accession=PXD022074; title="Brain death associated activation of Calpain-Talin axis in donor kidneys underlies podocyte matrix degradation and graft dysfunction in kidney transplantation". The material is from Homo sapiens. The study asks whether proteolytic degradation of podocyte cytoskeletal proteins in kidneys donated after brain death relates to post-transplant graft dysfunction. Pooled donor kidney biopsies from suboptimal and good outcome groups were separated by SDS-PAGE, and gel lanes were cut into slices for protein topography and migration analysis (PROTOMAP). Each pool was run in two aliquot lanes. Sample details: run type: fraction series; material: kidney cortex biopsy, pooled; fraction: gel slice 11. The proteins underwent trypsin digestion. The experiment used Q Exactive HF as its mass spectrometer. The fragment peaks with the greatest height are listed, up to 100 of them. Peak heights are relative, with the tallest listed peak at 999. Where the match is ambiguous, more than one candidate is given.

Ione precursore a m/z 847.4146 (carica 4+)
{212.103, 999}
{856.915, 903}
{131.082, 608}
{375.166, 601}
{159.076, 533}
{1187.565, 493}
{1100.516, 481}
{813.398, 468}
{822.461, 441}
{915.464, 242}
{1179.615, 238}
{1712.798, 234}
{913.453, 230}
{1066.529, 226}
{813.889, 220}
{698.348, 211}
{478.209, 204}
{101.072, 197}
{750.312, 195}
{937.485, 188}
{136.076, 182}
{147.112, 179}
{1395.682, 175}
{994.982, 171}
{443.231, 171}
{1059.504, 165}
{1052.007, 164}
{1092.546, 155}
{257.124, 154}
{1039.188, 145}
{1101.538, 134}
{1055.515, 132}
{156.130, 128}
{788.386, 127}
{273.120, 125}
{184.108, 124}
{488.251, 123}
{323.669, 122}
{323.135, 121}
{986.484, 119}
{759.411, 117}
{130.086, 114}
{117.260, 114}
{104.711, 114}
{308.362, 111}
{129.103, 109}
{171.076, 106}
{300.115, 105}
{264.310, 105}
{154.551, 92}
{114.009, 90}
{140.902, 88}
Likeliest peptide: SANPQDHPVIQPNYLSTETDIEDFRLC[Carbamidomethyl]VK, probability 99%
PTMs: carbamidomethylation on C27; Molecular formula: C147H228N40O50S; Calculated monoisotopic mass: 3385.6249 Da; Mass error: +1.3 ppm; Matched intensity: 74%; Bond coverage: 16 of 28; Protein's organism: Homo sapiens; Order not shown by the fragments: S1-A2, P4-H7, P8-I10, T17-E18, T19-D20, F24-V28
Fragment matches:
mz,ion
101.072,imm(Q)
129.103,y1-H2O
130.086,y1-NH3
131.082,a2
136.076,imm(Y)
147.112,y1
159.076,b2
184.108,int. NP-CO
212.103,int. NP
273.120,b3
375.166,int. PNY
488.251,int. PNYL
698.348,y11++
750.312,b7
813.398,y13++
822.461,y6
856.915,y14++
913.453,y15++
937.485,y7
986.484,y16-NH3++
994.982,y16++
1052.007,y17++
1059.504,b10
1066.529,y8
1100.516,y18++
1179.615,y9
1187.565,b11
1395.682,y11
1712.798,y14